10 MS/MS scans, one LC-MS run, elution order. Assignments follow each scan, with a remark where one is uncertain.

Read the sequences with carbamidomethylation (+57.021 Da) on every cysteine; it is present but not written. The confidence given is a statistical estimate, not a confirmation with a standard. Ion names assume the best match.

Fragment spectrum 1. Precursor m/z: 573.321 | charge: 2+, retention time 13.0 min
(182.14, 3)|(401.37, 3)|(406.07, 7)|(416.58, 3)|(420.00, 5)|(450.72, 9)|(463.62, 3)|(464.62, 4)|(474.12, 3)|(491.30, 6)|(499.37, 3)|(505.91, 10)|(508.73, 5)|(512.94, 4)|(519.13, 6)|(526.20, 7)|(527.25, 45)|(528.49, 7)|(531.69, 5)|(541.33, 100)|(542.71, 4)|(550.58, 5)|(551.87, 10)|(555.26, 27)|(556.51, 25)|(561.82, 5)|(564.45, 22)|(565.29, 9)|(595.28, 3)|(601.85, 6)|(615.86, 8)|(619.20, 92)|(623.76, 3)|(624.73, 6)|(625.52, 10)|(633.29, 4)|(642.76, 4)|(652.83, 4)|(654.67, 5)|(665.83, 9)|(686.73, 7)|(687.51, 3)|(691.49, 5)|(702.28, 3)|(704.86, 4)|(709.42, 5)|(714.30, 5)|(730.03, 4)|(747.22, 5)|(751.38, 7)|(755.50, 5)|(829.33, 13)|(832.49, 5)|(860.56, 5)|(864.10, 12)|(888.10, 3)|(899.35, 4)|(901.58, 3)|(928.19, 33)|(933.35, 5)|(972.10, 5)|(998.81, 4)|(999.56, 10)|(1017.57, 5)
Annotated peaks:
ion	m/z
y5	527.25
y8++ +TRD	450.72
b5	619.20
b7 +PI	829.33
b9 +VA	999.56
parent-H2O++	564.45
Candidate sequences:
1. VM(ox)TRDPIVAK (60%)
Precursor neutral mass: 1144.627 Da

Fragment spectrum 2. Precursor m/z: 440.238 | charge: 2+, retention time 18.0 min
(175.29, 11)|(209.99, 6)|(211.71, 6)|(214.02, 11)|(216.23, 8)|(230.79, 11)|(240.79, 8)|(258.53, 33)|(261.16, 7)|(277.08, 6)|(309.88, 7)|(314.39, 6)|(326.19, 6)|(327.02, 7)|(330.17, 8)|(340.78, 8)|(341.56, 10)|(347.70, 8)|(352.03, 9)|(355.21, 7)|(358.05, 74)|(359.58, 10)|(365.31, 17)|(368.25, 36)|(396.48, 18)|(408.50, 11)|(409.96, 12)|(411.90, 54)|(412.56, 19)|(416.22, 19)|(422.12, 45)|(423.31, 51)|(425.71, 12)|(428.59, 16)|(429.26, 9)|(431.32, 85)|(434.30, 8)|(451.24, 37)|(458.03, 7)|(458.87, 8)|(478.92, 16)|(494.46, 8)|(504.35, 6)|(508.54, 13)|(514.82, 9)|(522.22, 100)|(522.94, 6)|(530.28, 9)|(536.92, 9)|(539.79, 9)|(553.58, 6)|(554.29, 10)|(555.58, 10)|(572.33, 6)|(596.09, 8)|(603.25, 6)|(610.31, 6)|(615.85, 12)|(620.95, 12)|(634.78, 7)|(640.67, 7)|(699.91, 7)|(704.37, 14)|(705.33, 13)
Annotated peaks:
ion	m/z
y3 +YLR	451.24
y4 +A	522.22
y6++ +NV	368.25
y7++ +S	411.90
b4	358.05
b5 +A	429.26
parent-H2O++	431.32
Candidate sequences:
1. GSNVAYLR (90%)
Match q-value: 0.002 | From protein: Dihydrofolate synthase/folylpolyglutamate synthase (C8U37_101149, A0A2T5IR60) | Precursor neutral mass: 878.461 Da

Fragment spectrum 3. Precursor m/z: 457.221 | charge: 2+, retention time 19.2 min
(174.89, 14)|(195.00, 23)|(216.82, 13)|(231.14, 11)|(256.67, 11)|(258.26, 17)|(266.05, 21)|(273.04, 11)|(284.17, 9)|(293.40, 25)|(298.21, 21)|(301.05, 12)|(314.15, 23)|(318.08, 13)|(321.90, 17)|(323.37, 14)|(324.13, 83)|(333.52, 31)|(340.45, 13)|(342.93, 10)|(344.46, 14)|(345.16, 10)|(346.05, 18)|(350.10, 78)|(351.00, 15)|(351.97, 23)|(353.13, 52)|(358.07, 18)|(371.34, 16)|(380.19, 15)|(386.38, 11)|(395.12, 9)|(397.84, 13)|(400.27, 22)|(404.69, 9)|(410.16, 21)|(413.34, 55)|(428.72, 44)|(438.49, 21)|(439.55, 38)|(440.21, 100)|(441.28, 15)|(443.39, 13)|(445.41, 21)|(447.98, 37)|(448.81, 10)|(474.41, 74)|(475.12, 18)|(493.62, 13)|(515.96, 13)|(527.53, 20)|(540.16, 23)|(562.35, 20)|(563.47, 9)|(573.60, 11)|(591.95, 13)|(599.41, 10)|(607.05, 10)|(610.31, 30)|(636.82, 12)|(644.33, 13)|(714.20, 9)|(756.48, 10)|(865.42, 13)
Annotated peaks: -
Candidate sequences: not identified
Precursor neutral mass: 912.427 Da

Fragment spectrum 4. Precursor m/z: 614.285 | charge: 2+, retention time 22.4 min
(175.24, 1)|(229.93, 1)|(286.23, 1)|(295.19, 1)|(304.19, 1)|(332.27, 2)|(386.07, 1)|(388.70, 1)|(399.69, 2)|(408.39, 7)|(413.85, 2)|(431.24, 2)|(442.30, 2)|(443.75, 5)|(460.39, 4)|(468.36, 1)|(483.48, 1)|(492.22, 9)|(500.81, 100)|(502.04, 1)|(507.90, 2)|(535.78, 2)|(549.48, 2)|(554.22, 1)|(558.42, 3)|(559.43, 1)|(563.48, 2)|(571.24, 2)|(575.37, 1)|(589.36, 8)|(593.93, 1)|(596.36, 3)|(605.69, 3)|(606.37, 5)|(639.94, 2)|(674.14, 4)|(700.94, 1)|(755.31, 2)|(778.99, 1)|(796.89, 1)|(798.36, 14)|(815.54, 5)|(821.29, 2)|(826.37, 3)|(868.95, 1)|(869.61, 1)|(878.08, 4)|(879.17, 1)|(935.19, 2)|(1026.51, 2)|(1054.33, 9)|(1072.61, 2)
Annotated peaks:
ion	m/z
y6	674.14
b7-H2O	878.08
Candidate sequences:
1. EYNFDQVGQK (90%)
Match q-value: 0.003 | From protein: Carboxynorspermidine dehydrogenase (C8U37_12522, A0A2T5IAU4) | Precursor neutral mass: 1226.555 Da

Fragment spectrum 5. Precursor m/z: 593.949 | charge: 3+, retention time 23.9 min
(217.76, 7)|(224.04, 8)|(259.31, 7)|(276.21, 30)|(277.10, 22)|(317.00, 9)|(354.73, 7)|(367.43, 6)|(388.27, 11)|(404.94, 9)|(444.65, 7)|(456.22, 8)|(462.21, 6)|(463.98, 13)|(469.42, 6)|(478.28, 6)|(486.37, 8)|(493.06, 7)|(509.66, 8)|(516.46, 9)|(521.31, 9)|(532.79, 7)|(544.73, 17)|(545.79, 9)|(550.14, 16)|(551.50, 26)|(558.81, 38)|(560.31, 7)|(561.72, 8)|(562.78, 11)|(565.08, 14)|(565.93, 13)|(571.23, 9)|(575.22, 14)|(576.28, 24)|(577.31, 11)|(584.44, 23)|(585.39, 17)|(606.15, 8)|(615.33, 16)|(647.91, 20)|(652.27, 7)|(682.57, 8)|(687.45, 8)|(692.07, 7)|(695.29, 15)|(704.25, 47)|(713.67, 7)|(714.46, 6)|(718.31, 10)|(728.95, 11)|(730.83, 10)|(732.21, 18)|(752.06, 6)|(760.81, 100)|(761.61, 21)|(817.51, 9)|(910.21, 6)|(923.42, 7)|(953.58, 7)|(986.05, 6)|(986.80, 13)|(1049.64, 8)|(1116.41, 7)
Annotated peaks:
ion	m/z
y4	388.27
y5 +Y	551.50
y5++	276.21
y10++	562.78
b10	1116.41
b10++	558.81
b11++ +I	615.33
Candidate sequences:
1. YGNLHASDEEIYAAAR (75%)
Precursor neutral mass: 1778.825 Da

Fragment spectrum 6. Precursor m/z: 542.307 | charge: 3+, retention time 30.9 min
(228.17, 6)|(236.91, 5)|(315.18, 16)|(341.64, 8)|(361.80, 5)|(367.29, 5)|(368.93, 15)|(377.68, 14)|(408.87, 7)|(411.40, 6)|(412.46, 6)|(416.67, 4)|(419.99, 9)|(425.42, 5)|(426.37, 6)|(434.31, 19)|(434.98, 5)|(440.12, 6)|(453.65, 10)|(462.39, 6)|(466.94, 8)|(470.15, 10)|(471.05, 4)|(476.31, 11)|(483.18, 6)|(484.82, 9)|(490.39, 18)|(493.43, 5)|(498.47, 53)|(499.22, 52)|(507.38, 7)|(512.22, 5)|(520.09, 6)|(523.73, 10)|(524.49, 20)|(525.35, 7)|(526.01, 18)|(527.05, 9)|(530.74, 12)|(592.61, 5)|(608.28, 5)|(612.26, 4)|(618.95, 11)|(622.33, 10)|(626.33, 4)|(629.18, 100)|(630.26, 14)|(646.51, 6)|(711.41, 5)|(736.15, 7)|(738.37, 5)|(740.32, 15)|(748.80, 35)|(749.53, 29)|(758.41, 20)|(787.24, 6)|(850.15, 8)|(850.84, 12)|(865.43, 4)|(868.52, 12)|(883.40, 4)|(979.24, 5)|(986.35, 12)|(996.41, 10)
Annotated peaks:
ion	m/z
y6	629.18
y6++	315.18
y9 +DIE	986.35
y11++ +HI	618.95
y13++ +FI	748.80
b6++	377.68
b7++ +I	434.31
b8 +E	996.41
b8++	498.47
b12++	711.41
y6-NH3	612.26
y9-H2O++	484.82
b5-NH3	622.33
y6 13C	630.26
Candidate sequences:
1. KFIHIDIEPSQIGK (95%)
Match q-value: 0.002 | From protein: Tartronate-semialdehyde synthase (C8U37_12138, A0A2T5ICS6) | Precursor neutral mass: 1623.899 Da

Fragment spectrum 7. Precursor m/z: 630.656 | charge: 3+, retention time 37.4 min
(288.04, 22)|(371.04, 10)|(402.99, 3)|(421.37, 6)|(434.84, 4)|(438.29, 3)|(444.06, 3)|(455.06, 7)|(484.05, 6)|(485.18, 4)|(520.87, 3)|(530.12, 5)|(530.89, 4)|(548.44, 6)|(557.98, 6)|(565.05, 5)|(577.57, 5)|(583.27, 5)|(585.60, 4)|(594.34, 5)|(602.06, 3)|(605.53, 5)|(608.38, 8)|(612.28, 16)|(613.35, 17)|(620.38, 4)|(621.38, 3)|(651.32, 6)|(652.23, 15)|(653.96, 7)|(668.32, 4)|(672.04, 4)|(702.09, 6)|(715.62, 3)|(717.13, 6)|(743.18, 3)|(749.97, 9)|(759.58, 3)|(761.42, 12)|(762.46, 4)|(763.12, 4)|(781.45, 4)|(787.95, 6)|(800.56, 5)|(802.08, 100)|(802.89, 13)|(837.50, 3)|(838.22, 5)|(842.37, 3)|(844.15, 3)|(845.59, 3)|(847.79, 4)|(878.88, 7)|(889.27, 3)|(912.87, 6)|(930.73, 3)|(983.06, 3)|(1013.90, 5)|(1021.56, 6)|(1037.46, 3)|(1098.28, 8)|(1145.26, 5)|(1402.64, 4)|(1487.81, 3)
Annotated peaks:
ion	m/z
y2 +IR	288.04
y6	761.42
y8 +LF	1021.56
y11++ +AKD	668.32
y12++ +P	717.13
y14++ +EK	845.59
b12++	651.32
b13 +W	1487.81
b14++ +D	802.08
b6-H2O	608.38
y6 13C	762.46
Candidate sequences:
1. AEEKPAKDLFGDWDIR (90%)
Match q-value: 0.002 | From protein: Cell division protein FtsZ (ftsZ, A0A2T5IR51) | Precursor neutral mass: 1888.946 Da

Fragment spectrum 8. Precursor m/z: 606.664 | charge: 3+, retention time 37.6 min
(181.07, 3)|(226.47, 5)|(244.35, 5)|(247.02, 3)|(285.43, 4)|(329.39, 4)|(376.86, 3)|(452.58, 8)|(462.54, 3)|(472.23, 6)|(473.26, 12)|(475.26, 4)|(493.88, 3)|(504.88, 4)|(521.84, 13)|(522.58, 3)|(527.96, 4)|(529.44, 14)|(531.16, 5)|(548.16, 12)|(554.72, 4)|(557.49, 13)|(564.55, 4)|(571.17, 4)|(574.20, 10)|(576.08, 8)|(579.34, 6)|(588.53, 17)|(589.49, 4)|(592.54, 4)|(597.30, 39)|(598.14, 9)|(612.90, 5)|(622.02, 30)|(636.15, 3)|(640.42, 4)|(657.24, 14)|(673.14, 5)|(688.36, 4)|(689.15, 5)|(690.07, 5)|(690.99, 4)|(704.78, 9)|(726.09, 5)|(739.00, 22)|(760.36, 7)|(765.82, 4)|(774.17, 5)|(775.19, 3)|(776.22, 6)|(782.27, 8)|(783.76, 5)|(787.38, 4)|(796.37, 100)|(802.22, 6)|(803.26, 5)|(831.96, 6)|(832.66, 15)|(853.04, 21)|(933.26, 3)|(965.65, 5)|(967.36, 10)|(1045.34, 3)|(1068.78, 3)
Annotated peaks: -
Candidate sequences: no reliable match
Precursor neutral mass: 1816.970 Da

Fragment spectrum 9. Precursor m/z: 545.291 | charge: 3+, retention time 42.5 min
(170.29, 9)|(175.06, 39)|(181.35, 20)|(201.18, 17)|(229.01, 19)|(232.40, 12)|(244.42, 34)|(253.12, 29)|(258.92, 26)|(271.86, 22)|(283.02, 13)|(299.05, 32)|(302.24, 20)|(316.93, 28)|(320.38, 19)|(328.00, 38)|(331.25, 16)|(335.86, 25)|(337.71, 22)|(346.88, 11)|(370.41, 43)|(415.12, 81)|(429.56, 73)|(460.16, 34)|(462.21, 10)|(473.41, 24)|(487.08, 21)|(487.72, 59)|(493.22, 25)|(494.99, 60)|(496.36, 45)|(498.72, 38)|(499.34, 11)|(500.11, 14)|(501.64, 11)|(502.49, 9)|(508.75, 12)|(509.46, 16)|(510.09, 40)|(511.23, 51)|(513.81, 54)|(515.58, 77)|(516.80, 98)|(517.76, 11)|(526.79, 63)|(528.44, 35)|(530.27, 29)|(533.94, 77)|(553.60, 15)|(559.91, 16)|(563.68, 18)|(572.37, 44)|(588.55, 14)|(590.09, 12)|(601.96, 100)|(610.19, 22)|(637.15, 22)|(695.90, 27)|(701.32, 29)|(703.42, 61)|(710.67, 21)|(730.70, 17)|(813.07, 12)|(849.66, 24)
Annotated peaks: -
Candidate sequences: no peptide assigned
Precursor neutral mass: 1632.851 Da

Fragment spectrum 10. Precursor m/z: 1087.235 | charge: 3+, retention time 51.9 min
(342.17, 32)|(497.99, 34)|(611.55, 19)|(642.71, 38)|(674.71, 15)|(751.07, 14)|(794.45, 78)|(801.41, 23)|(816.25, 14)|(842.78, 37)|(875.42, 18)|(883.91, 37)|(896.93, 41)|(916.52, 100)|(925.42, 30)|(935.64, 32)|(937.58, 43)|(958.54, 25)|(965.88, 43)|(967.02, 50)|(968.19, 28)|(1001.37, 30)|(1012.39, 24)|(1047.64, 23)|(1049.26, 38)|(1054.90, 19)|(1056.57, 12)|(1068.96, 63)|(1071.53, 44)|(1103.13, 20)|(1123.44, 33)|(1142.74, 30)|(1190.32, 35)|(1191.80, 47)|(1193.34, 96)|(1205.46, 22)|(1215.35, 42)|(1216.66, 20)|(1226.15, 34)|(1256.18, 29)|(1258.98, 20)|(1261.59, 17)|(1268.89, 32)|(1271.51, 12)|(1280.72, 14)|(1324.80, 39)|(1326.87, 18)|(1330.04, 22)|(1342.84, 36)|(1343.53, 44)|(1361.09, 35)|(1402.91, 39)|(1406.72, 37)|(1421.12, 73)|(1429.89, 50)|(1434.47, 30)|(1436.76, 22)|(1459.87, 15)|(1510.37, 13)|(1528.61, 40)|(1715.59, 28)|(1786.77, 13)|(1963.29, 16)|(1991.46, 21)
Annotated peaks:
ion	m/z
y10	1047.64
y12 +PA	1215.35
b6	611.55
b9 +PNI	935.64
b17++	965.88
b19++ +NP	1071.53
y16++ or b16-H2O++	875.42
Candidate sequences:
1. SVLTPIPNIYQVGQWAYNPAGTPTCIITGK (90%)
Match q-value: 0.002 | From protein: Phytoene dehydrogenase-like protein (C8U37_10677, A0A2T5IMA4) | Precursor neutral mass: 3258.683 Da

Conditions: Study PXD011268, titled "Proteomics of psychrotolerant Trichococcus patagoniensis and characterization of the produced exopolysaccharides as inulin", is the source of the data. The sample was taken from Trichococcus patagoniensis. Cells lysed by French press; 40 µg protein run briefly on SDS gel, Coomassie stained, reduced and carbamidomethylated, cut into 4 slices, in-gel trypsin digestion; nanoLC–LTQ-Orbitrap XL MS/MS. Recorded for this sample: strain: DSM 18806T; material: cells; treatment: growth at 30 °C; extract: French press lysate, in-gel tryptic digest; fraction: gel slice b. Digestion: trypsin. Dissociation method: CID. Low-resolution MS/MS; allow 0.5 m/z on fragment masses.